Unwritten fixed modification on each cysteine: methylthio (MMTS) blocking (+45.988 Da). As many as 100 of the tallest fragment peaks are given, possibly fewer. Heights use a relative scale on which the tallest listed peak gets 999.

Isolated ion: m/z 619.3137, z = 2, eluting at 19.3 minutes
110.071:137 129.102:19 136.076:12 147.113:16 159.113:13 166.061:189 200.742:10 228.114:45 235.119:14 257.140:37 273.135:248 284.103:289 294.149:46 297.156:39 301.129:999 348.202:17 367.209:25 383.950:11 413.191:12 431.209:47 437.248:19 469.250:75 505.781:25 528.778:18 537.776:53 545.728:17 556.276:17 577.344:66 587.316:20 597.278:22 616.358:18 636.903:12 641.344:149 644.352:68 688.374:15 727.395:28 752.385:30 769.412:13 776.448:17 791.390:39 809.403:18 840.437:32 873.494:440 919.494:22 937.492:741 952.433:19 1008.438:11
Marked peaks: 147.11 y1 | 294.15 y2 | 431.21 y3 | 641.34 y5 | 840.44 y7 | 937.49 y8 | 469.25 y8 2+ | 537.78 y9 2+ | 301.13 b2 | 597.28 b5 | 129.10 y1-H2O | 367.21 y3-CH4SO | 577.34 y5-CH4SO | 873.49 y8-CH4SO | 437.25 y8-CH4SO 2+ | 505.78 y9-CH4SO 2+ | 273.14 a2 | 587.32 p-CH4SO 2+ | 235.12 internal HP | 297.16 internal PAQ | 348.20 internal PLH | 644.35 internal PAQPLH | 110.07 imm. H | 136.08 imm. Y
Hits:
* YHPAQPLHM(ox)K (0.99)
Modified residues: oxidation on M9; Formula: C56H84N16O14S; Cleavages seen: 7 of 9; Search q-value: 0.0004; Measured neutral mass: 1236.613 Da; Order taken from the database: A4-Q5, P6-L7

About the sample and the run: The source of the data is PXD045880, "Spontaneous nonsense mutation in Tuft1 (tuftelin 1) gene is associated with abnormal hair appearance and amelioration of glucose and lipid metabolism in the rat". Derived from Rattus norvegicus. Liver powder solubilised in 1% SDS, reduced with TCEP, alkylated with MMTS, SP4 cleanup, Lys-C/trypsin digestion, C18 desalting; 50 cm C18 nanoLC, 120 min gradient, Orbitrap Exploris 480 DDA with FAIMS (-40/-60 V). Recorded for this sample: strain: BXH6 recombinant inbred; material: liver; genotype: wild type. enzyme=trypsin. The spectra come from Orbitrap Exploris 480, and fragmentation was by HCD.